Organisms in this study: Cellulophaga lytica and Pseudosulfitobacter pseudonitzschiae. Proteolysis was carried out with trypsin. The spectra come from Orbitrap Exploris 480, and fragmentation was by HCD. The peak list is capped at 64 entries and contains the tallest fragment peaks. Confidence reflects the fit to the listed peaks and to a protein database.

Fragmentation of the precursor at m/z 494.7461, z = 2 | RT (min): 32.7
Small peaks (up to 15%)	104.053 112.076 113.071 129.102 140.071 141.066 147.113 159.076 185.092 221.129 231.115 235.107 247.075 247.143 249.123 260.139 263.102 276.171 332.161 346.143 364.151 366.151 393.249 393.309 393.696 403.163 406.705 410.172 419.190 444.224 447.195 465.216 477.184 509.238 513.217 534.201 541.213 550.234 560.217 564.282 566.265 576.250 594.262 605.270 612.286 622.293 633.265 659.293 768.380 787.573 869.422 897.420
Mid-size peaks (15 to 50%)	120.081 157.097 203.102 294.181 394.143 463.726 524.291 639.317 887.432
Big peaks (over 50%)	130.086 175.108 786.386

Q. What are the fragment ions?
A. 147.113: y1 | 294.181: y2 | 393.249: y3 | 524.291: y4 | 639.317: y5 | 786.386: y6 | 393.696: y6²⁺ | 887.432: y7 | 444.224: y7²⁺ | 203.102: b2 | 129.102: y1-H2O | 130.086: y1-NH3 | 276.171: y2-H2O | 622.293: y5-NH3 | 768.380: y6-H2O | 869.422: y7-H2O | 185.092: b2-H2O | 332.161: b3-H2O | 175.108: a2 | 221.129: internal-TF-CO | 231.115: internal-MV | 235.107: internal-FD-CO | 247.075: internal-DM | 247.143: internal-VF | 249.123: internal-TF | 263.102: internal-FD | 346.143: internal-DMV | 364.151: internal-TFD | 394.143: internal-FDM | 104.053: imm(M) | 120.081: imm(F)

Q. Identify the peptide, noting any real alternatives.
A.
* TTFDMVFK	0.99

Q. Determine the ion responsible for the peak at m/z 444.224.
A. m/z 444.224 corresponds to y7²⁺, i.e. the last 7 residues (TFDMVFK), charge 2+.

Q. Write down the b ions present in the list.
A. b2.

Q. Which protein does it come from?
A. Peptidase M1 membrane alanine aminopeptidase (Celly_1304, F0RH91, Cellulophaga lytica), residues 149 to 156.

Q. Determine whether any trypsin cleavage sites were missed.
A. Missed cleavages: none.